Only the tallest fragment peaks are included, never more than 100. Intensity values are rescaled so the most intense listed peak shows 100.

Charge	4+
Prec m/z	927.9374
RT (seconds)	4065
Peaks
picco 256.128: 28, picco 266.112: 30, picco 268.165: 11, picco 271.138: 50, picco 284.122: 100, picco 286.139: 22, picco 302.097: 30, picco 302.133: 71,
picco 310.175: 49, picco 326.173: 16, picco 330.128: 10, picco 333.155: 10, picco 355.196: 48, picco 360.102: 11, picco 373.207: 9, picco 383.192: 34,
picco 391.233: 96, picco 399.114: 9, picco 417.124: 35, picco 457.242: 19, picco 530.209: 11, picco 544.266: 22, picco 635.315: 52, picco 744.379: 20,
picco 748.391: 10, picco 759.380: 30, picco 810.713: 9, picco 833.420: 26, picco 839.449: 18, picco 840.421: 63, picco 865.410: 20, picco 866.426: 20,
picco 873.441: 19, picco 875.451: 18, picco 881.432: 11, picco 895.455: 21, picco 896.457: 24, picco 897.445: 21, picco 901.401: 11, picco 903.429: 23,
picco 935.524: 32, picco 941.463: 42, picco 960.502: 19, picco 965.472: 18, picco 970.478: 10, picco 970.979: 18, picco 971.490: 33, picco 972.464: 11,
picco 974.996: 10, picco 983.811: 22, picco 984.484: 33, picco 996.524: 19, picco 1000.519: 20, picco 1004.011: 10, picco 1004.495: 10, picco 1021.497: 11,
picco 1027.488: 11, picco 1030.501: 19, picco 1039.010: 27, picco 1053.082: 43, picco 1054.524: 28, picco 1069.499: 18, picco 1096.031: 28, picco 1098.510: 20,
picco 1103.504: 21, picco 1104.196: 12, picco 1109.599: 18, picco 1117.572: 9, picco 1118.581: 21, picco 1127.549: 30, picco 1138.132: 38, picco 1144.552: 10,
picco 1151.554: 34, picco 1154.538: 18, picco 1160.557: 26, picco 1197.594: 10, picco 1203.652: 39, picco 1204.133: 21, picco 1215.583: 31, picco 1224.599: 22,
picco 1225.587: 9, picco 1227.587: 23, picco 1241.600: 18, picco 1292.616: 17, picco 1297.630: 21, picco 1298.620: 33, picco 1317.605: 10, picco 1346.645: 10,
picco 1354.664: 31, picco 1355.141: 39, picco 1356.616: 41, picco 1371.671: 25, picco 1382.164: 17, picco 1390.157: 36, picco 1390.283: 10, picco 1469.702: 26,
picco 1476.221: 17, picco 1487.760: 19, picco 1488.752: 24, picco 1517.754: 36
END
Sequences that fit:
#1 ETAVDDEGLANFQQNHFQFPLYRDESLSFYK, confident
Mods: none
Molecular formula: C168H238N42O54
Theoretical neutral mass: 3707.7169 Da
Precursor error: +1.0 ppm
Backbone bonds with an ion: 16 of 30
Protein's organism: Phaeodactylum tricornutum
Assigned peaks: 310.175 -> y2; 457.242 -> y3; 544.266 -> y4; 744.379 -> y6; 873.441 -> y7; 1144.552 -> y9; 1517.754 -> y12; 759.380 -> y12++; 970.478 -> y15++; 1039.010 -> y16++; 1096.031 -> y17++; 1297.630 -> y20++; 865.410 -> y20+++; 1354.664 -> y21++; 903.429 -> y21+++; 1390.157 -> y22++; 983.811 -> y24+++; 1103.504 -> y27+++; 302.133 -> b3; 1127.549 -> y9-NH3; 1030.501 -> y16-NH3++; 1151.554 -> y18-NH3++; 1215.583 -> y19-NH3++; 284.122 -> b3-H2O; 383.192 -> b4-H2O; 286.139 -> int. AVD; 302.097 -> int. DEG; 330.128 -> int. VDD; 333.155 -> int. ANF; 360.102 -> int. DDE; 417.124 -> int. DDEG; 970.979 -> y15++ 13C

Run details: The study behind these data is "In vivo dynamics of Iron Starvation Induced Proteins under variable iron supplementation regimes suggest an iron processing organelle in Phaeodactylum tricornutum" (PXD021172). Species: Phaeodactylum tricornutum. Experimental condition: material: cells. The protein sample was treated with trypsin for digestion. The spectra were recorded on Q Exactive Plus.